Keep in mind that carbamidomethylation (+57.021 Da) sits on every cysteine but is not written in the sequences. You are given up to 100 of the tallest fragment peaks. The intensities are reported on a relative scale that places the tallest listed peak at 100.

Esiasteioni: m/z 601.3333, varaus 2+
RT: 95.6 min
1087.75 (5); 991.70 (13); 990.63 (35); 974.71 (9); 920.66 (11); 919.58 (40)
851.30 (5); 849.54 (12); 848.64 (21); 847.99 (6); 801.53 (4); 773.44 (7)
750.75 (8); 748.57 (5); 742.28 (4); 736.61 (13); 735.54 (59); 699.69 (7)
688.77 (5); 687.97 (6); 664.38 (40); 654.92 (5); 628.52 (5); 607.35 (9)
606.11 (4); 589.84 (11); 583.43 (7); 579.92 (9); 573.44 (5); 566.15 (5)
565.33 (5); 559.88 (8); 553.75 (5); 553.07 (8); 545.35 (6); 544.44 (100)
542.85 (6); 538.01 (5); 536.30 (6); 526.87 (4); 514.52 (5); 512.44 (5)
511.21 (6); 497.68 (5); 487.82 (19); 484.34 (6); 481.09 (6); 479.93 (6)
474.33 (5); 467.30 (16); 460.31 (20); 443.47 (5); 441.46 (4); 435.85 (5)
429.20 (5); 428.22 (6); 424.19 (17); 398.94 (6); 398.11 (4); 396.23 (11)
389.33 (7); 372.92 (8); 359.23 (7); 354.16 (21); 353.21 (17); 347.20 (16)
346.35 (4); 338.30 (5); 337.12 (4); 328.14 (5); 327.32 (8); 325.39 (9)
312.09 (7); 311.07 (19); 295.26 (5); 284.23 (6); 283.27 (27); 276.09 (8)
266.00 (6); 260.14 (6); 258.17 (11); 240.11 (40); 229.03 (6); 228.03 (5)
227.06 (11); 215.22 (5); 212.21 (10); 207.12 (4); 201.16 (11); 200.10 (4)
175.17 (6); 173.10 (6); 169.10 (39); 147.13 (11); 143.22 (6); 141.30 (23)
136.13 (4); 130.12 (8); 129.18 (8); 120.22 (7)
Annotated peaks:
- 147.13: y1
- 276.09: y2
- 347.20: y3
- 460.31: y4
- 607.35: y5
- 664.38: y6
- 735.54: y7
- 848.64: y8
- 919.58: y9
- 990.63: y10
- 1087.75: y11
- 544.44: y11 2+
- 212.21: b2
- 283.27: b3
- 354.16: b4
- 467.30: b5
- 129.18: y1-H2O
- 258.17: y2-H2O
- 120.22: imm(F)
- 736.61: y7 M+1
- 849.54: y8 M+1
- 920.66: y9 M+1
- 991.70: y10 M+1
Peptide matches:
- [Carbamyl]-APAALAGFIAEK | 85%
Calculated monoisotopic mass: 1200.6503 Da | Intensity explained: 46% | Measured neutral mass: 1200.652 Da

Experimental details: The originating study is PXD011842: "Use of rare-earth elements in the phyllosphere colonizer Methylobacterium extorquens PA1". Sample species: Methylorubrum extorquens PA1. Digestion was done with trypsin. Tandem mass spectra were obtained on Orbitrap Fusion by means of HCD fragmentation. Fragment masses are of low resolution, good to about 0.5 m/z.